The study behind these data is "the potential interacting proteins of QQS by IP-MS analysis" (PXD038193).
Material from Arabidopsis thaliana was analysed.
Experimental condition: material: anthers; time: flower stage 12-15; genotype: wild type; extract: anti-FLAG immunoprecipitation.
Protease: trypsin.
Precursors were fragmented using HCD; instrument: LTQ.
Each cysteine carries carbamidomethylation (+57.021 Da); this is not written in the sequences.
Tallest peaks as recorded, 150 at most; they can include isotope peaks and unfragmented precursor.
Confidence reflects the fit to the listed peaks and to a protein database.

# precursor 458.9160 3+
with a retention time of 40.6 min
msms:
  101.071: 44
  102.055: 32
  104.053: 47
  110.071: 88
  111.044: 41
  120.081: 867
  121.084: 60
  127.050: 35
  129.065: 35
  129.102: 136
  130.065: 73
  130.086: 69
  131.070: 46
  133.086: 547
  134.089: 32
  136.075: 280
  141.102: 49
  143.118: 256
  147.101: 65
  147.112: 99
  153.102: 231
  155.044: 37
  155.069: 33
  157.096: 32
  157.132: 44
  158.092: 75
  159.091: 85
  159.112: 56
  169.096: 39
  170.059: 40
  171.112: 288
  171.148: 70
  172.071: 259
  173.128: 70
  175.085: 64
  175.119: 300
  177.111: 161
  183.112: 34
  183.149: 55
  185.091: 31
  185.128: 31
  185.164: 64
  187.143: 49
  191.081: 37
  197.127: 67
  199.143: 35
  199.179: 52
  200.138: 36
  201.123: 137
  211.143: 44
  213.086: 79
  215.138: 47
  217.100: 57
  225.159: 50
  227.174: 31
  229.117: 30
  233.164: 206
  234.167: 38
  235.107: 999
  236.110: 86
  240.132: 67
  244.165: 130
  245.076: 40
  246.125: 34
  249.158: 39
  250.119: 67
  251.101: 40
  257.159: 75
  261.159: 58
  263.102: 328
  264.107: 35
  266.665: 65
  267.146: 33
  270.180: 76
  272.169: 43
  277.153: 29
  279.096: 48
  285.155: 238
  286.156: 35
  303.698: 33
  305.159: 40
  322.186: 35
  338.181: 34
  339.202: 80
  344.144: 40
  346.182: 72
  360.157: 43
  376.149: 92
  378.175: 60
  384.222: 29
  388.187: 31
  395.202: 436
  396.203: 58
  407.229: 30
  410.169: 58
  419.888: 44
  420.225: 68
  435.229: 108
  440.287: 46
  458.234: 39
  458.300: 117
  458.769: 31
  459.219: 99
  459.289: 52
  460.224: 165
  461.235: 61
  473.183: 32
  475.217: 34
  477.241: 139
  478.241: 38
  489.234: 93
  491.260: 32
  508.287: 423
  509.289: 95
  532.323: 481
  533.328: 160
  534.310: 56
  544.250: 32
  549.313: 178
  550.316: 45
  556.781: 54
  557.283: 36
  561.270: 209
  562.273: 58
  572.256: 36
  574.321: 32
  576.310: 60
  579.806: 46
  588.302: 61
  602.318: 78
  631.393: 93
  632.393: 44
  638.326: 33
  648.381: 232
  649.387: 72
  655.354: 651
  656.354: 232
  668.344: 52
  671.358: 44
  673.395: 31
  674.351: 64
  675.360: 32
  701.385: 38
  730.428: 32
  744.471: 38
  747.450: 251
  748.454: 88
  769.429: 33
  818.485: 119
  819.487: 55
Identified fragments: y1 175.119, y3 346.182, y5 561.270, y6 674.351, b2 197.127, b4 475.217, b5 588.302, b6 701.385, y1-NH3 158.092, y5-NH3 544.250, y7-H2O 769.429, imm Y 136.075, y5 isotope 562.273, y6 isotope 675.360
Peptide call: VPDYLLLTNNGR
Confidence: 0.90
Modified residues: none
Molecular formula: C61H99N17O19
Calculated monoisotopic mass: 1373.7303 Da
Error: -3.0 ppm
Explained intensity: 9%
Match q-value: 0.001
Looks chimeric with: VAVVNLFR [z=2] - b2 171.112, b3 270.180, y2 322.186, y4 549.313, y5 648.381, y6 747.450, y7 818.485